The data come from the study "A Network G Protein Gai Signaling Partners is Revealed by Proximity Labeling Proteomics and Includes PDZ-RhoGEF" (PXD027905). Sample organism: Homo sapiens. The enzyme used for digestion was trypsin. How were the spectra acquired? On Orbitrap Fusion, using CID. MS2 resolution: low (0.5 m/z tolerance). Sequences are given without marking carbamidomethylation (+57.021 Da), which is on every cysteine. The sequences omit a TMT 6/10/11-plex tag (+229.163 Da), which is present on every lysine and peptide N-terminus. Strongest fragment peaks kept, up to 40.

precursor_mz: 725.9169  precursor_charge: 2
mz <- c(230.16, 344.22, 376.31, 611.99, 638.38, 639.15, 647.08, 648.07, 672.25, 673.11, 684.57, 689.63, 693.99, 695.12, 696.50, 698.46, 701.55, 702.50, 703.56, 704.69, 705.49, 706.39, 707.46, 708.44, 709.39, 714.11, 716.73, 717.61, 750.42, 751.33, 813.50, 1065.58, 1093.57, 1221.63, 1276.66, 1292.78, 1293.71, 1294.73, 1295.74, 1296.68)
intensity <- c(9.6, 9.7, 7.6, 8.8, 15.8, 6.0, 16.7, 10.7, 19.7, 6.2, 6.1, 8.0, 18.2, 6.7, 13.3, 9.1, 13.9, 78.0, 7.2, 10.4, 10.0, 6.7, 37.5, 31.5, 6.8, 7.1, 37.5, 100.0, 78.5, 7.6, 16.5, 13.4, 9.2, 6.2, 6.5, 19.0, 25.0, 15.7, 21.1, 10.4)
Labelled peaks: 376.31 (y1) | 638.38 (y3) | 684.57 (b4) | 716.73 (precursor-H2O++) | 750.42 (y4-NH3) | 751.33 (y4-NH3 13C) | 813.50 (b5) | 1065.58 (y7)
Leading candidate: RLQGEMMK
Probability correct: 90%
Not ruled out: none
Modifications: only the fixed ones | Chemical formula: C56[13C]8H113N15[15N]2O16S2 | Error: -0.6 ppm | Cleavages seen: 4 of 7 | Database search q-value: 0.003 | Protein: Vesicle-associated membrane protein-associated protein A (VAPA, Q9P0L0) | Protein's organism: Homo sapiens | Measured neutral mass: 1449.819 Da | Order taken from the database: L2-G4